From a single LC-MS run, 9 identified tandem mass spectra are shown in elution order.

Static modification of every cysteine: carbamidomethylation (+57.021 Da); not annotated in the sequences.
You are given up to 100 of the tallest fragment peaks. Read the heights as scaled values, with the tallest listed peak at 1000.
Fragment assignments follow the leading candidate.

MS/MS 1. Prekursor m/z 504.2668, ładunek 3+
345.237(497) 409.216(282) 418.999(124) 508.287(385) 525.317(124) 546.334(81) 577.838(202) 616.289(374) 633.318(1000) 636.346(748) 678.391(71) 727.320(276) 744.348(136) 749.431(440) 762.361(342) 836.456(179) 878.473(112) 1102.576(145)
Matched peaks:
- 633.318: y_5
- 762.361: y_6
- 1102.576: y_9
- 409.216: b_4
- 508.287: b_5
- 636.346: b_6
- 749.431: b_7
- 878.473: b_8
- 616.289: y_5-NH3
- 744.348: y_6-H2O
Interpretation: SALHVQLEQCGLR
Certainty: 90%
Not ruled out: none in contention
Residues whose order the peaks leave open: S1-H4, Q9-R13

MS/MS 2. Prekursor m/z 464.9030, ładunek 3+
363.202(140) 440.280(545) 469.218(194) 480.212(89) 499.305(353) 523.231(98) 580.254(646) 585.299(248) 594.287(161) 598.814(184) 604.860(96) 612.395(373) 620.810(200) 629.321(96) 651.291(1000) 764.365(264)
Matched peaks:
- 363.202: y_3
- 523.231: y_4
- 580.254: y_5
- 651.291: y_6
- 764.365: y_7
- 629.321: b_6
Interpretation: NNVTSIIAGCTSR
Certainty: 90%
Not ruled out: none in contention
Residues whose order the peaks leave open: N1-I6, T11-R13

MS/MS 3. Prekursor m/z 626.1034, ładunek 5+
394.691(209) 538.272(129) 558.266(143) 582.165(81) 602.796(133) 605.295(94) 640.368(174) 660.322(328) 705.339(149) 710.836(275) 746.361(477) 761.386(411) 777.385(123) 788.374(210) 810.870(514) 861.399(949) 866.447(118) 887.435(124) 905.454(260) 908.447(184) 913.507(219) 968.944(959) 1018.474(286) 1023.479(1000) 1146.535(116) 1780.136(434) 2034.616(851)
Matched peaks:
- 538.272: y_9++
- 602.796: y_10++
- 660.322: y_11++
- 710.836: y_12++
- 746.361: y_13++
- 810.870: y_14++
- 861.399: y_15++
- 968.944: y_17++
- 1018.474: y_18++
- 558.266: b_5
- 705.339: b_6
- 905.454: b_8
- 788.374: b_7-H2O
- 394.691: b_7-H2O++
- 887.435: b_8-H2O
Interpretation: HLYSGFTVWVSQTEATDEESAKEEARR
Certainty: 90%
Not ruled out: none in contention
Residues whose order the peaks leave open: H1-G5, T7-V8, S11-Q12, E19-R27

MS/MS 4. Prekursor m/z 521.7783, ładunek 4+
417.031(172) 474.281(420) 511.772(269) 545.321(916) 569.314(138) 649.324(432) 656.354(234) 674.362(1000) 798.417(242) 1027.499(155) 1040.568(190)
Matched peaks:
- 474.281: y_3
- 545.321: y_4
- 674.362: y_5
- 1040.568: b_9
- 569.314: b_10++
- 649.324: b_11++
- 656.354: y_5-H2O
- 1027.499: y_8-NH3
- 511.772: b_9-H2O++
Interpretation: NKPLYSHSLPCIEAWLR
Certainty: 90%
Not ruled out: none in contention
Residues whose order the peaks leave open: N1-L9, W15-R17

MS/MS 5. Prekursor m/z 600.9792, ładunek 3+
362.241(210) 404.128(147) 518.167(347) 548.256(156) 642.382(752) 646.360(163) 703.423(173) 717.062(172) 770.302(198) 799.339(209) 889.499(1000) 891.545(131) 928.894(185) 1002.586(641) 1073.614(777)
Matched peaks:
- 362.241: y_3
- 703.423: y_6
- 889.499: y_8
- 1002.586: y_9
- 1073.614: y_10
- 642.382: y_12++
- 404.128: b_3
- 518.167: b_4
- 799.339: b_7
Interpretation: NCENPLALGEDLISKK
Certainty: 90%
Not ruled out: none in contention
Residues whose order the peaks leave open: N1-E3, P5-L6, G9-E10, D11-I13, S14-K16

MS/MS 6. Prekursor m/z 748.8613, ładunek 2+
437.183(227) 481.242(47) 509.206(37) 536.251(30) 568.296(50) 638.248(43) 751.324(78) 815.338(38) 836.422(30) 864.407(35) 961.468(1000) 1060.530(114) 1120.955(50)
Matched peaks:
- 509.206: y_4
- 638.248: y_5
- 751.324: y_6
- 864.407: y_7
- 961.468: y_8
- 481.242: y_8++
- 1060.530: y_9
- 437.183: b_3
- 536.251: b_4
- 568.296: int PLIED
Interpretation: SYWVPLIEDSCK
Certainty: 99%
Not ruled out: none in contention
Residues whose order the peaks leave open: S1-W3, D9-K12

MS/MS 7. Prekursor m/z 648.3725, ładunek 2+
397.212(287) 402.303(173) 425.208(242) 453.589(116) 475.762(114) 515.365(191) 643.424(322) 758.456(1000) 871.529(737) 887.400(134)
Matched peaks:
- 515.365: y_4
- 643.424: y_5
- 758.456: y_6
- 871.529: y_7
- 425.208: b_4
Interpretation: (pyro)-QAEIIDQLVKR
Certainty: 90%
Not ruled out: none in contention
Residues whose order the peaks leave open: Q1-I4, L8-R11

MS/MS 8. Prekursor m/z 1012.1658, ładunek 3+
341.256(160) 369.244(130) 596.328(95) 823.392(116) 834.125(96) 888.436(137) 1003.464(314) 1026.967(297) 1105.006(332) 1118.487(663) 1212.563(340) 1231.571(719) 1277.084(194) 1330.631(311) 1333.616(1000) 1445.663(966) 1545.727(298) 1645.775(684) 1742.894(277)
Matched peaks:
- 596.328: y_5
- 888.436: y_7
- 1003.464: y_8
- 1118.487: y_9
- 1231.571: y_10
- 1330.631: y_11
- 1445.663: y_12
- 1645.775: y_14
- 823.392: y_14++
- 1026.967: y_17++
- 1105.006: y_19++
- 1212.563: y_21++
- 1277.084: y_22++
- 1333.616: y_23++
- 369.244: b_4
- 341.256: a_4
Interpretation: VVGILESQGVDYETVDVLDDEYNHGLR
Certainty: 99%
Not ruled out: none in contention
Residues whose order the peaks leave open: V1-I4, S7-Q8, G9-V10, D11-E13, T14-V15, E21-Y22, N23-R27

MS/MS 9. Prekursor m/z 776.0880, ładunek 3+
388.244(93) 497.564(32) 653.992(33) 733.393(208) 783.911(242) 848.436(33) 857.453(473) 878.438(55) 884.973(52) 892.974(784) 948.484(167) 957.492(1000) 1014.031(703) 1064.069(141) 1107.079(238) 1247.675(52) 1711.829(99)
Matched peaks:
- 388.244: y_3
- 733.393: y_13++
- 783.911: y_14++
- 857.453: y_15++
- 892.974: y_16++
- 957.492: y_17++
- 1014.031: y_18++
- 1107.079: y_20++
- 848.436: y_15-H2O++
- 948.484: y_17-H2O++
Interpretation: ISVLEAFTGYTVNLTTLDGRR
Certainty: 90%
Not ruled out: none in contention
Residues whose order the peaks leave open: S2-V3, G9-D18, G19-R21

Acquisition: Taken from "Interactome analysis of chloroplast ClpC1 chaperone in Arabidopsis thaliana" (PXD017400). The sample material stems from Arabidopsis thaliana. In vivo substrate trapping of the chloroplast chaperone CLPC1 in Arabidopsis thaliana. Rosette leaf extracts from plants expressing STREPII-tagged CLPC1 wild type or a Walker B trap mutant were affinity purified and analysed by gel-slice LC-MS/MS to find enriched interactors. Recorded for this sample: material: rosette leaf, StrepTactin affinity eluate. enzyme=trypsin. What were the spectra measured on? Q Exactive.